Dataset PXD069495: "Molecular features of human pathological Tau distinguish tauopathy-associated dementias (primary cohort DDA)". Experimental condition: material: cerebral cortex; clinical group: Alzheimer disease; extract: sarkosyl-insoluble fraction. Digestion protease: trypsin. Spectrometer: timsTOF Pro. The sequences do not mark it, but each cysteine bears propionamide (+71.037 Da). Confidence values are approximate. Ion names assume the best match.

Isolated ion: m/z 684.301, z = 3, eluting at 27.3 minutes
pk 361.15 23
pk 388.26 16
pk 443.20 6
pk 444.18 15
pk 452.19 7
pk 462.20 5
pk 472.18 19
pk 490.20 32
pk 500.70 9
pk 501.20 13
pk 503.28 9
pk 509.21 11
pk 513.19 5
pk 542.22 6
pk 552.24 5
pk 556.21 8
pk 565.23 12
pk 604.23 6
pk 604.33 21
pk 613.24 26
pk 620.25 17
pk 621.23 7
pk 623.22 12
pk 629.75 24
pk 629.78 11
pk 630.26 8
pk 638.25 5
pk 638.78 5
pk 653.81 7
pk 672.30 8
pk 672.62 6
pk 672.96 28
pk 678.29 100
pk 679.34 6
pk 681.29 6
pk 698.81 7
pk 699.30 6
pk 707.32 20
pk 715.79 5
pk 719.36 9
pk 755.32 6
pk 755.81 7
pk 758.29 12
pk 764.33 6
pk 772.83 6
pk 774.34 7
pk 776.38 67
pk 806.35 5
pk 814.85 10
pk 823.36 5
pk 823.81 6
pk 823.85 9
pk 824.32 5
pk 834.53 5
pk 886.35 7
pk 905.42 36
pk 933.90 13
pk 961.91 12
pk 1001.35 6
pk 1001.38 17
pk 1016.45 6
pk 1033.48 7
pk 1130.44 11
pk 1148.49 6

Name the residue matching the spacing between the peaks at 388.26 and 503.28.
The spacing comes out at 115.02. That corresponds to aspartate (D), residue mass 115.03.

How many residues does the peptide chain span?
Number of residues: 19.

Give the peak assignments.
y4: 388.26
y5 +D: 503.28
y6 +T: 604.33
y7 +D: 719.36
y8 +G: 776.38
y9 +E: 905.42
y10 +Q: 1033.48
y11 +D: 1148.49
y12^2 +Q: 638.78
y13^2 +H: 707.32
y14^2 +M: 772.83
y15^2 +T: 823.36
y18^2 +GGY: 961.91
b6: 638.25
b8^2 +HQ: 452.19
y10-17: 1016.45
y12-18^2: 629.78
y13-17^2: 698.81
y14-17^2: 764.33
y15-17^2: 814.85
b5-17: 490.20
b6-18: 620.25
b6-17: 621.23
b7-17: 758.29
b8-17: 886.35
b9-17: 1001.38
b9-18^2: 500.70
b9-17^2: 501.20
b10-17^2: 565.23
b11-17^2: 629.75
b15-17^2: 823.81
precursor-18^3: 678.29

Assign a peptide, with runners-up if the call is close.
QGGYTMHQDQEGDTDAGLK 99%

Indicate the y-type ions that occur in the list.
y4, y5, y6, y7, y8, y9, y10, y11, y12, y13, y14, y15 and y18.

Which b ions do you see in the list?
b6 and b8.